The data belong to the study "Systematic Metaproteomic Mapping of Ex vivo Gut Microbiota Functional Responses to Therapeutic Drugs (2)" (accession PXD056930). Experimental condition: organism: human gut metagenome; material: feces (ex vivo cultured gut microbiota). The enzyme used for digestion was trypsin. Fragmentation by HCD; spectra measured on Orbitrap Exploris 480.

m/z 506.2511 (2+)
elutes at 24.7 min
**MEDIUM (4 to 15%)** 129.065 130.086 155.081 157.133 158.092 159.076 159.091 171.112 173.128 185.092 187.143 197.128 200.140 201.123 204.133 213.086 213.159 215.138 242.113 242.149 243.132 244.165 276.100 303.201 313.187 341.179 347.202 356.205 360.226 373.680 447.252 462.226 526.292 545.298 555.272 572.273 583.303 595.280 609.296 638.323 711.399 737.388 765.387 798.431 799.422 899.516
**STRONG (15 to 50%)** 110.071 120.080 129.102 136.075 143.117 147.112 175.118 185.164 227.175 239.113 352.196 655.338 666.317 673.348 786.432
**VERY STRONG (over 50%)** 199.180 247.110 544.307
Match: THLQDAVPM
Chance of being right: 98%
Elemental formula: C43H70N12O14S | Error: +2.1 ppm | Backbone bonds with an ion: 5 of 8 | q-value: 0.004
Explained peaks: 247.110 is y2, 110.071 is Imm-H, 666.317 is b6, 239.113 is b2, 352.196 is b3, 595.280 is b5, 638.323 is a6, 765.387 is b7, 737.388 is a7